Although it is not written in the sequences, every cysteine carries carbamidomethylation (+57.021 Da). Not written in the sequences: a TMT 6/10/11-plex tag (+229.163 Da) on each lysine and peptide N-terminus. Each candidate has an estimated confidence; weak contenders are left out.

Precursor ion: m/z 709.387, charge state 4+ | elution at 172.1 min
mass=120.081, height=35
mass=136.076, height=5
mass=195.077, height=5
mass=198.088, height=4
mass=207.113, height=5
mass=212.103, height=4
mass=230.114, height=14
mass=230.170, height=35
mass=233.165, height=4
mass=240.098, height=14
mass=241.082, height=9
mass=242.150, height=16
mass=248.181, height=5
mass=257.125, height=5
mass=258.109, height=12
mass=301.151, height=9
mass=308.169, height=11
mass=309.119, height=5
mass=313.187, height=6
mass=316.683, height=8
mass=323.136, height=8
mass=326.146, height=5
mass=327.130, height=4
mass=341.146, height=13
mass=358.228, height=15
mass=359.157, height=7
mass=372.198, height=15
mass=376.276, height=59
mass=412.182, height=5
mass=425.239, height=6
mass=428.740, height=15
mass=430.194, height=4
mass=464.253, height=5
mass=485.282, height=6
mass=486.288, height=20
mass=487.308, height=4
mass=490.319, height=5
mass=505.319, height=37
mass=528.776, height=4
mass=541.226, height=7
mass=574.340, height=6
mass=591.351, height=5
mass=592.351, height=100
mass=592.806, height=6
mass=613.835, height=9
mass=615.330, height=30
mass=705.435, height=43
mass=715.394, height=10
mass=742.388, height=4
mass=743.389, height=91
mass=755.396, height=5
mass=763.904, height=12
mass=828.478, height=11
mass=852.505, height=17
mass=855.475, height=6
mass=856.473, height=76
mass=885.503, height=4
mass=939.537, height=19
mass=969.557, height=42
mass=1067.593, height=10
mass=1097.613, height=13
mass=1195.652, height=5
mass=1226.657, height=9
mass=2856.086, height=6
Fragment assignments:
- y1 +K, 376.276
- y2 +E, 505.319
- y3 +S, 592.351
- y4 +L, 705.435
- y5 +F, 852.505
- y6 +S, 939.537
- y7 +Q, 1067.593
- y8 +Q, 1195.652
- b1 +Q, 358.228
- b2 +Q, 486.288
- b3 +E, 615.330
- b4 +Q, 743.389
- b5 +L, 856.473
- b6 +L, 969.557
- b7 +Q, 1097.613
- b8 +E, 1226.657
- y2-H2O, 487.308
- y3-H2O, 574.340
- a4, 715.394
- a5, 828.478
- internal TQ-H2O, 212.103
- internal TQ, 230.114
- internal QE-H2O, 240.098
- internal QL, 242.150
- internal QQ, 257.125
- internal QE, 258.109
- internal TQA, 301.151
- internal QAL, 313.187
- internal QET-H2O, 341.146
- internal QET, 359.157
- internal ETQA, 430.194
- F immonium, 120.081
- whole tag, 230.170
Proposed sequence: QQEQLLQETQALQQSFLSEK (99%)
Modified residues: only the fixed ones
Molecular formula: C118[13C]8H206N30[15N]2O41
Backbone bonds with an ion: 16 of 19
Protein match: Plectin (PLEC, Q15149)
Protein positions: 2617-2636
Protein's organism: Homo sapiens
Observed mass: 2833.519 Da
Specificity: one end was not made by the enzyme

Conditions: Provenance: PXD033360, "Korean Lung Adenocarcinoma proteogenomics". The analysed material came from Homo sapiens. Digestion protease: trypsin. Acquisition: HCD on Q Exactive.